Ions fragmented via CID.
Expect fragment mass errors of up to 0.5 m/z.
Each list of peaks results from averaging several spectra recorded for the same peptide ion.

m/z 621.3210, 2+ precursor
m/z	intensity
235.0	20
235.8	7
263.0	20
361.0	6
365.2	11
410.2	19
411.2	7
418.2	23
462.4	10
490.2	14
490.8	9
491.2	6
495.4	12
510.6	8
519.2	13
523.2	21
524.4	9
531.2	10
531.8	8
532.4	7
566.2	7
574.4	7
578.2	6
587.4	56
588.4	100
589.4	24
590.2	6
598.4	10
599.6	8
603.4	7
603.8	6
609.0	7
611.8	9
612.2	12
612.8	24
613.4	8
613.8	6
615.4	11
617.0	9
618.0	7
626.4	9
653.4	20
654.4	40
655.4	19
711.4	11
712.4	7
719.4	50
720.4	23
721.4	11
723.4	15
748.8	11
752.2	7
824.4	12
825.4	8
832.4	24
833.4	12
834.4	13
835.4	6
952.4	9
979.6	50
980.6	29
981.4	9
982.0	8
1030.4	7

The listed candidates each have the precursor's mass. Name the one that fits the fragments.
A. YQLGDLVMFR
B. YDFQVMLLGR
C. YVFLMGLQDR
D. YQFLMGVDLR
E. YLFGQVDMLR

It is C, YVFLMGLQDR. Count the b and y ions that match: 1 for A, 2 for B, 14 for C, 0 for D and 2 for E.

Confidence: 0.99
Fragment matches:
418.2 → y3
531.2 → y4
588.4 → y5
719.4 → y6
832.4 → y7
979.6 → y8
490.2 → y8^2+
263.0 → b2
410.2 → b3
523.2 → b4
654.4 → b5
711.4 → b6
824.4 → b7
952.4 → b8
235.0 → a2
495.4 → a4
612.2 → p-H2O^2+
411.2 → b3 13C
589.4 → y5 13C
655.4 → b5 13C
712.4 → b6 13C
720.4 → y6 13C
825.4 → b7 13C
833.4 → y7 13C
980.6 → y8 13C